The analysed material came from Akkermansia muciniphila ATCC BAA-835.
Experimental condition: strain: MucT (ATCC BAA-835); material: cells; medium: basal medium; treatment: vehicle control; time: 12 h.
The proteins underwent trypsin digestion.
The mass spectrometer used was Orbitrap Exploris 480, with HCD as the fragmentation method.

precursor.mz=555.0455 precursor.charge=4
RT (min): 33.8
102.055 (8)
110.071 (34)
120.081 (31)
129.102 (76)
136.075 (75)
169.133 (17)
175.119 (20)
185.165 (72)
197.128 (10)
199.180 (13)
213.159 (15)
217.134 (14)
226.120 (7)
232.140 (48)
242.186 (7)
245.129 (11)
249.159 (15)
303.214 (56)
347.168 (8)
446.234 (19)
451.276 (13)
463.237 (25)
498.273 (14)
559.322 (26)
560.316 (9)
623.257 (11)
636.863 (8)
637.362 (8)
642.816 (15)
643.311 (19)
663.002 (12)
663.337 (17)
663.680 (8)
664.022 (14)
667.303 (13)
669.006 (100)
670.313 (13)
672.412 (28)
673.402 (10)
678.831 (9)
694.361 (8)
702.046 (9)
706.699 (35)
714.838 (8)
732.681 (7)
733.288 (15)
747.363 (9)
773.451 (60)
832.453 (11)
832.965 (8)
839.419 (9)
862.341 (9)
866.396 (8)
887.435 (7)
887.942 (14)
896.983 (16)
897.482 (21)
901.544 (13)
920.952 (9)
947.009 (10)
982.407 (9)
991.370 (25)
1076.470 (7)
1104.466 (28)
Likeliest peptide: VISGRDMADEELKTLIVDGR (0.99)
Calculated monoisotopic mass: 2216.1471 Da
Intensity explained: 38%
Cleavages seen: 11 of 19
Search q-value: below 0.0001
Source protein: DNA topoisomerase (Amuc_0898, B2UQJ6)
Organism: Akkermansia muciniphila
Residues the ladder does not order: S3-D9, E10-L12
Peak assignments:
* 175.119 = y1 +R
* 232.140 = y2 +G
* 347.168 = y3 +D
* 446.234 = y4 +V
* 559.322 = y5 +I
* 672.412 = y6 +L
* 773.451 = y7 +T
* 901.544 = y8 +K
* 451.276 = y8 2+
* 636.863 = y11 2+ +EEL
* 669.006 = y18 3+
* 706.699 = y19 3+ +I
* 213.159 = b2 +VI
* 185.165 = a2
* 102.055 = immonium E
* 637.362 = y11 2+ isotope